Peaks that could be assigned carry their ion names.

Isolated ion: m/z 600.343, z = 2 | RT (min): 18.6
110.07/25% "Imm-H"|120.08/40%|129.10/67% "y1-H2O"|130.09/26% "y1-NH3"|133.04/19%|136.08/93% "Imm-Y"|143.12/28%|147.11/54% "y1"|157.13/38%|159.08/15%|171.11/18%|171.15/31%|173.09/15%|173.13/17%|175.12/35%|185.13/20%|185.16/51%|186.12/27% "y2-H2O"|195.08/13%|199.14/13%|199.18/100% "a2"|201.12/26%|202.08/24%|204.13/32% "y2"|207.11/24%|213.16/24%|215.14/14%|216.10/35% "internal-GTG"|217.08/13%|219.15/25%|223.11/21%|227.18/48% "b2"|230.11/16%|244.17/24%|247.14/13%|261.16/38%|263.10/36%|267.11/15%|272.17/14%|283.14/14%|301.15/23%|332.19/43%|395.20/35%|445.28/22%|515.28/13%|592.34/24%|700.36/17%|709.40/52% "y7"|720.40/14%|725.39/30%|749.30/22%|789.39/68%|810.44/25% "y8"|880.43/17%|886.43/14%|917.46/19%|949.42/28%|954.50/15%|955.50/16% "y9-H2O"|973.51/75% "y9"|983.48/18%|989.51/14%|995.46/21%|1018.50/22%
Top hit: IIYTPLHGTGK
Confidence: 0.99
Other possibilities: none
Chemical formula: C56H90N14O15; Share of listed intensity explained: 37%; Order not shown by the fragments: P5-T9
Likely also present: SNDC(cam)QFLAGGK (2+), giving b2 202.08, y3 261.16, y4 332.19, y5 445.28, y6 592.34, y7 720.40, y8 880.43, y9 995.46

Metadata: Digest: trypsin. Instrument: Orbitrap Fusion (fragmentation by HCD).